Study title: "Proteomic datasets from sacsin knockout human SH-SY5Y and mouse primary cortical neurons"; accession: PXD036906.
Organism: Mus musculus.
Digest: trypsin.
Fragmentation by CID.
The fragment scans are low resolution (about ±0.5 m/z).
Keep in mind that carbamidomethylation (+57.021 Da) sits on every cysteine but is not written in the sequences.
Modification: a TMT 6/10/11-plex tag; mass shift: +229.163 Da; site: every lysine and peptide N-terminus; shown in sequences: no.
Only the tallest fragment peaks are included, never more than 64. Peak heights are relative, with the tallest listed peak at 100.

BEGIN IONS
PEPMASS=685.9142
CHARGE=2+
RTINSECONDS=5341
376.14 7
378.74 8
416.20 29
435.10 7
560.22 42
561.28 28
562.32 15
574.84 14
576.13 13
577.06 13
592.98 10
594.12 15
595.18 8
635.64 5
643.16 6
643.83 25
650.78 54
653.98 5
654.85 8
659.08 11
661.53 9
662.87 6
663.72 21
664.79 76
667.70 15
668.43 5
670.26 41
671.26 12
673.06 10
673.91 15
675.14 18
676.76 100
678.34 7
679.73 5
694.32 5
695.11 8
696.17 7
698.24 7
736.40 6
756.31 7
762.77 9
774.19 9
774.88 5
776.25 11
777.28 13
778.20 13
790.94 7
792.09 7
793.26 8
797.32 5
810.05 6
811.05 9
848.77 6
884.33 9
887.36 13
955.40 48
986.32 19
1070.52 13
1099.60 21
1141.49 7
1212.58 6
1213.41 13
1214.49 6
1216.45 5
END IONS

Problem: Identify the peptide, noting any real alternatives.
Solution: ADGTVTLVLPR - 99%

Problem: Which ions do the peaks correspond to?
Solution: 416.20 b2 | 676.76 p-H2O++ | 698.24 y6 | 756.31 b6-H2O | 774.19 b6 | 797.32 y7 | 887.36 b7 | 955.40 y9 | 986.32 b8 | 1070.52 y10 | 1099.60 b9